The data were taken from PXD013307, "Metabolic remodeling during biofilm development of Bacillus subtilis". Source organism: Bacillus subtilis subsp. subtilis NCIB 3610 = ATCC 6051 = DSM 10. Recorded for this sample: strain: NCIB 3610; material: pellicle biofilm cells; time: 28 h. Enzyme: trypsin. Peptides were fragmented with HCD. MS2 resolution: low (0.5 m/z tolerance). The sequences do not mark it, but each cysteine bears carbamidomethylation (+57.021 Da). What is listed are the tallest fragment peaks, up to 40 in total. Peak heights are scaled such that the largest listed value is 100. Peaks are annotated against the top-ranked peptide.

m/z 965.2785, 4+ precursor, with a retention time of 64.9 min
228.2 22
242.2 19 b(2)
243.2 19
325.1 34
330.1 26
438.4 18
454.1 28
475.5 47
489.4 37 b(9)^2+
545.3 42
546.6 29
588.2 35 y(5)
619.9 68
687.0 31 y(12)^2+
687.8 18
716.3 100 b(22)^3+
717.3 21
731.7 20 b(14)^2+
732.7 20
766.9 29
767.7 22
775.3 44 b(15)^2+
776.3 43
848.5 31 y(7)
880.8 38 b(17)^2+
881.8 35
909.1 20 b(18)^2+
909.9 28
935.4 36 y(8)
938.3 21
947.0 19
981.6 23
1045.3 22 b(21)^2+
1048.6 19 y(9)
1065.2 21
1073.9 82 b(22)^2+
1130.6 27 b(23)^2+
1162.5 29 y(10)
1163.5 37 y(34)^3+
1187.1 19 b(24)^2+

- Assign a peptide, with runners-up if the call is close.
  KLEELGVHAIM[Oxidation]PGASPIGSGQGILNPLNLSFIIEQAK
Confidence in the match: 0.98

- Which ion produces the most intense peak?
  You are looking at b(22)^3+ at m/z 716.3, which corresponds to the first 22 residues (KLEELGVHAIMPGASPIGSGQG), charge 3+.

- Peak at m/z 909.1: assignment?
  The peak at m/z 909.1 comes from b(18)^2+, that is, the first 18 residues (KLEELGVHAIMPGASPIG), charge 2+.